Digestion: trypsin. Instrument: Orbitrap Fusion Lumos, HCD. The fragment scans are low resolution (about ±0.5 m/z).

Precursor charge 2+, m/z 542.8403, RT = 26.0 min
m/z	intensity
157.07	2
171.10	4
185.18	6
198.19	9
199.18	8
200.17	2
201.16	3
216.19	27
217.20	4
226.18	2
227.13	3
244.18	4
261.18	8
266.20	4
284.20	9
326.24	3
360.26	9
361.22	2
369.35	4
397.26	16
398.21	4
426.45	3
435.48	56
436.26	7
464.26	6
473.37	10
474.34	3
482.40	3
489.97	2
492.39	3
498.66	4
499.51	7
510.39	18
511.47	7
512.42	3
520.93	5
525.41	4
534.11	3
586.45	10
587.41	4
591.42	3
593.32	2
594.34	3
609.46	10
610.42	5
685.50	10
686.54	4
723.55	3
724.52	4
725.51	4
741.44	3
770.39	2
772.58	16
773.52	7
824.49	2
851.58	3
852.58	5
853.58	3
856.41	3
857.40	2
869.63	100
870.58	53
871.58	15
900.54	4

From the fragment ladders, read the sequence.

A neutral mass of 1083.666 Da follows from the precursor at m/z 542.8403 with charge 2+.

y ions in order from the C-terminus, measured from water plus a proton (19.018):
y2 261.18: +242.16 = tentatively E + L/I, or K/Q + N, order unknown
y3 360.26: +99.08 = V
y4 473.37: +113.11 = L/I
y5 586.45: +113.08 = L/I
y6 685.50: +99.05 = V
y7 772.58: +87.08 = S
y8 869.63: +97.05 = P
Last y -> MH+ (whole peptide): 215.04 = tentatively K/Q + S, or N + T, order unknown

Beginning at a proton (1.007), read the b ions from the N-terminus:
b2 216.19: +215.18 = tentatively K/Q + S, or N + T, order unknown
b? 725.51: +509.32 = a gap of unknown composition
b? 824.49: +98.98 = V
From the final b ion to the whole peptide (MH+ minus water): 242.17 = tentatively E + L/I, or K/Q + N, order unknown

So far the sequence reads <215.18>PSVLLV<242.16>, with masses in place of the unread parts. L = Leu or Ile.

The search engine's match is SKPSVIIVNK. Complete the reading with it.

215.18 Da is SK, whose residues add up to 215.127.
242.16 Da is NK, whose residues add up to 242.138.
Total: 1083.665 Da calculated, 1083.666 Da from the precursor.

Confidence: 99%
Peaks accounted for: y2 261.18, y3 360.26, y4 473.37, y5 586.45, y6 685.50, y7 772.58, y8 869.63, y8 2+ 435.48, b2 216.19, b7 725.51, b8 824.49, y2-NH3 244.18, y8-H2O 851.58, y8-NH3 852.58, b2-H2O 198.19, b5-NH3 482.40, b6-H2O 594.34, y3 iso1 361.22, y4 iso1 474.34, y5 iso1 587.41, y6 iso1 686.54, y7 iso1 773.52, y8-NH3 iso1 853.58, y8 iso1 870.58